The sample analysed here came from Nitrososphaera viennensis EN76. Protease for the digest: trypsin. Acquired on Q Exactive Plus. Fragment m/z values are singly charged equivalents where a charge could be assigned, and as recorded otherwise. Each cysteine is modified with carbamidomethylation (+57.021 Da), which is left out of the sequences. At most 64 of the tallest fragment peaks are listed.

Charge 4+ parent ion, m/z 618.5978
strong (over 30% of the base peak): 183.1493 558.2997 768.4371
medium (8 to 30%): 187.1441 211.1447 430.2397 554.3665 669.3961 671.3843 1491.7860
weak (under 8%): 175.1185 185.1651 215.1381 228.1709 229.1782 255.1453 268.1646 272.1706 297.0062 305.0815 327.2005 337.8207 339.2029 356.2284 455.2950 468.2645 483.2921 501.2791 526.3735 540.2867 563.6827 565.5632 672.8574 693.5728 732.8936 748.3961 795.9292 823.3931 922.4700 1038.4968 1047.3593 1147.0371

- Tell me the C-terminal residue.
  Arginine (R).

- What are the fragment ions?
  y8+ at 768.4371, y6+ at 558.2997, y7+ at 671.3843, b6+ at 669.3961, y4+ at 430.2397, b2-NH3+ at 211.1447, b13+ at 1491.7860, b5+ at 554.3665, y5+ at 501.2791, b2+ at 228.1709, b3+ at 356.2284, y2-NH3+ at 255.1453, int. PIG at 268.1646, b4+ at 455.2950, y2+ at 272.1706, y1+ at 175.1185, b14++ at 795.9292, y6-H2O+ at 540.2867, int. QVV at 327.2005, a5+ at 526.3735, b3-NH3+ at 339.2029, b12++ at 672.8574

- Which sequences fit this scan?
  VKQVVDPSKDFTFVLPIGASAPR
Match confidence: high, 99%

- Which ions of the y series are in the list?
  y1, y2, y4, y5, y6, y7 and y8.

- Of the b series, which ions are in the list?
  b2, b3, b4, b5, b6, b12, b13 and b14.

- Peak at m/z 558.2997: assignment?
  The peak at m/z 558.2997 is y6+: the last 6 residues (GASAPR), charge 1+.